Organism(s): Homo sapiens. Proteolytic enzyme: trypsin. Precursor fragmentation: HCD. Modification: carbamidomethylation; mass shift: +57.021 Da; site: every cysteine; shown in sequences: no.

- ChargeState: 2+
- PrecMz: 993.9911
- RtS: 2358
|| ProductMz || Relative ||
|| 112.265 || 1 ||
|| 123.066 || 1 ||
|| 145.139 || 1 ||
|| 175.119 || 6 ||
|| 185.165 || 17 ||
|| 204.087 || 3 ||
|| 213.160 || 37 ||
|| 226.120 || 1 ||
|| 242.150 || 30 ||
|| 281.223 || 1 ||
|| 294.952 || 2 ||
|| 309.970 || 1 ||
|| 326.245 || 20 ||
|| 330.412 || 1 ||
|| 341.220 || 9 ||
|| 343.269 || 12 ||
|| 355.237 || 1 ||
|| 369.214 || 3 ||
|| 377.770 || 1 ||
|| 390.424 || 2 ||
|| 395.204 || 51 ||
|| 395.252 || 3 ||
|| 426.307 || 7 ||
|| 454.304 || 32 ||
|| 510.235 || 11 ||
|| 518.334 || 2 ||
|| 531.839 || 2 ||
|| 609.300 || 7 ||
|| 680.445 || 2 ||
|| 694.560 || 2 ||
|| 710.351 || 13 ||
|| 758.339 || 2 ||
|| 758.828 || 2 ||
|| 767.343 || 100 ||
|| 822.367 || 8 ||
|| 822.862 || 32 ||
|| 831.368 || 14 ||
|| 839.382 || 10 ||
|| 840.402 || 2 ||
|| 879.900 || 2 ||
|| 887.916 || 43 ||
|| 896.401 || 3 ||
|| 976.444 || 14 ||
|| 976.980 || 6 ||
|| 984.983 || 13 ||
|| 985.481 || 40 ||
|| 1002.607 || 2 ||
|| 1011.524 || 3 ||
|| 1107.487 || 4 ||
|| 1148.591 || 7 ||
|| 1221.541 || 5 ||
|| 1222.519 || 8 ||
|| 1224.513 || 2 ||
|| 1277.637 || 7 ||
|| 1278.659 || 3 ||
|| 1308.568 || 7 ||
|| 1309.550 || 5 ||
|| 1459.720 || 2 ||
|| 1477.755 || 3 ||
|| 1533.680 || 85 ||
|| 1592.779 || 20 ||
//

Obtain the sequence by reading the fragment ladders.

The precursor ion at m/z 993.9911 carries charge 2+, so its neutral mass is 1985.968 Da.

y ladder from the C-terminus, baseline water + proton = 19.018:
y1 175.119: +156.101 = R
y3 395.204: +220.085 = a gap (could be G + Y, in either order)
y4 510.235: +115.031 = D
y5 609.300: +99.065 = V
y6 710.351: +101.051 = T
y7 839.382: +129.031 = E
y8 976.444: +137.062 = H
y9 1107.487: +131.043 = M
y10 1221.541: +114.054 = N
y11 1308.568: +87.027 = S
y13 1533.680: +225.112 = a gap (could be P + Q, in either order)
Step from the final y ion to the whole peptide (MH+): 453.29 = an unassigned stretch

b fragments, read from the N-terminus, starting with one proton (1.007):
b2 213.160: +212.153 = a gap (could be L/I + V, in either order)
b3 326.245: +113.085 = L/I
b4 454.304: +128.059 = Q
b ion 1011.524: +557.220 = an unassigned stretch
b ion 1148.591: +137.067 = H
b ion 1277.637: +129.046 = E
b ion 1477.755: +200.118 = a gap (could be L/I + S, or T + V, in either order)
b ion 1592.779: +115.024 = D
From the end of the b ladder to the whole peptide (MH+, less water): 376.19 = an unassigned stretch

That gives [gap 212.153]LQ[gap 225.112]SNMHETVD[gap 220.085]R; these steps do not settle the rest. Mass does not tell L from I, so L stands for either.

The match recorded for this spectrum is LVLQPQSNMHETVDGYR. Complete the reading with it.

LV weighs 212.152, for the gap of 212.153.
PQ weighs 225.111, for the gap of 225.112.
GY weighs 220.085, for the gap of 220.085.
Its calculated mass is 1985.963 Da, and the precursor gives 1985.968.

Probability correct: 0.99
What each peak is: 175.119 = y1 | 395.204 = y3 | 510.235 = y4 | 609.300 = y5 | 710.351 = y6 | 839.382 = y7 | 976.444 = y8 | 1107.487 = y9 | 1221.541 = y10 | 1308.568 = y11 | 1533.680 = y13 | 767.343 = y13^2 | 831.368 = y14^2 | 887.916 = y15^2 | 213.160 = b2 | 326.245 = b3 | 454.304 = b4 | 1011.524 = b9 | 1148.591 = b10 | 1277.637 = b11 | 1477.755 = b13 | 1592.779 = b14 | 822.367 = y7-17 | 758.339 = y13-18^2 | 758.828 = y13-17^2 | 822.862 = y14-17^2 | 185.165 = a2 | 426.307 = a4 | 984.983 = prec-18^2 | 985.481 = prec-17^2 | 226.120 = internal QP | 242.150 = internal LQ | 341.220 = internal VLQ